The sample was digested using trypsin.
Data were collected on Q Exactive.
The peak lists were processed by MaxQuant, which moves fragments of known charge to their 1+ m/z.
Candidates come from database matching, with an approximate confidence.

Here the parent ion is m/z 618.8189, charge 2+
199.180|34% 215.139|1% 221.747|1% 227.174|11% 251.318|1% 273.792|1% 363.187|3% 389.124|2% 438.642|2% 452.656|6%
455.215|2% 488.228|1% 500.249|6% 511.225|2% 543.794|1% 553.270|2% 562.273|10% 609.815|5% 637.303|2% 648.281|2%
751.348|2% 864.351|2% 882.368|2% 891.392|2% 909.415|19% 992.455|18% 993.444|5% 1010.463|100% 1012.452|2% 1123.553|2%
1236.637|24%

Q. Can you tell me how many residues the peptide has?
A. Its length is 11 residues.

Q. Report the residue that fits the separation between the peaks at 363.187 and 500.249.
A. The residue matching the gap of 137.062 is histidine (H), residue mass 137.059.

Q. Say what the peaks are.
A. 363.187 = y3 +SEK, 500.249 = y4 +H, 637.303 = y5 +H, 751.348 = y6 +N, 909.415 = y8 +GT, 455.215 = y8++, 1010.463 = y9 +T, 1123.553 = y10 +I, 562.273 = y10++, 227.174 = b2 +II, 891.392 = y8-H2O, 992.455 = y9-H2O, 993.444 = y9-NH3, 553.270 = y10-H2O++, 199.180 = a2, 609.815 = parent-H2O++, 1236.637 = parent, 215.139 = int. IT

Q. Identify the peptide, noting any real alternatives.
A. IITGTNHHSEK
Confidence: very high

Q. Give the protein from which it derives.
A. Protein arginine N-methyltransferase 5 (PRMT5, O14744), residues 265 to 275.

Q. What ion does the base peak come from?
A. At m/z 1010.463: y9, corresponding to the last 9 residues (TGTNHHSEK), charge 1+.

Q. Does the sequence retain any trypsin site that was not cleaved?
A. There are none.